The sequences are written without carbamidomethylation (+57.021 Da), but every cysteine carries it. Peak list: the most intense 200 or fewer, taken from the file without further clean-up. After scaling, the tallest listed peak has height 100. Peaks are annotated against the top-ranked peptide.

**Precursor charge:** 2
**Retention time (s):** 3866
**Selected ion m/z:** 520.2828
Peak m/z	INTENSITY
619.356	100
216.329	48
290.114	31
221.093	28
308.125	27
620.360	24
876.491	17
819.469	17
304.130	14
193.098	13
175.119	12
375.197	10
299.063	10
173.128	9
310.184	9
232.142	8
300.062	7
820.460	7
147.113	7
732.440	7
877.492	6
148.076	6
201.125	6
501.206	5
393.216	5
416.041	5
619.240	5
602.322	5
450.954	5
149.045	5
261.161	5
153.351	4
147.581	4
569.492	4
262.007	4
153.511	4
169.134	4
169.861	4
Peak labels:
| m/z | ion |
|---|---|
| 173.13 | internal SL-CO |
| 175.12 | y1 |
| 193.10 | a2 |
| 201.13 | internal SL |
| 221.09 | b2 |
| 290.11 | b3-H2O |
| 308.13 | b3 |
| 310.18 | y5²⁺ |
| 619.36 | y5 |
| 620.36 | y5+i |
| 732.44 | y6 |
| 819.47 | y7 |
| 876.49 | y8 |
| 877.49 | y8+i |
ID: YGSLPFSIR (almost certain)
Chemical formula: C49H74N12O13 | Monoisotopic mass: 1038.5498 Da | Error: +1.2 ppm | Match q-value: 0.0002 | Protein: Cytoplasmic aconitate hydratase (ACO1, Q0VCU1) | Protein positions: 32-40 | Protein's organism: Bos taurus | Stretches of unproven order: P5-I8

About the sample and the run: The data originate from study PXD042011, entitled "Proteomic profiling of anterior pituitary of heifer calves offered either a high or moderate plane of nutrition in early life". The sample was taken from Bos taurus. Sample details: material: anterior pituitary; time: 21 weeks of age. Enzyme used for proteolysis: trypsin. Acquisition details: instrument Q Exactive HF, fragmentation HCD.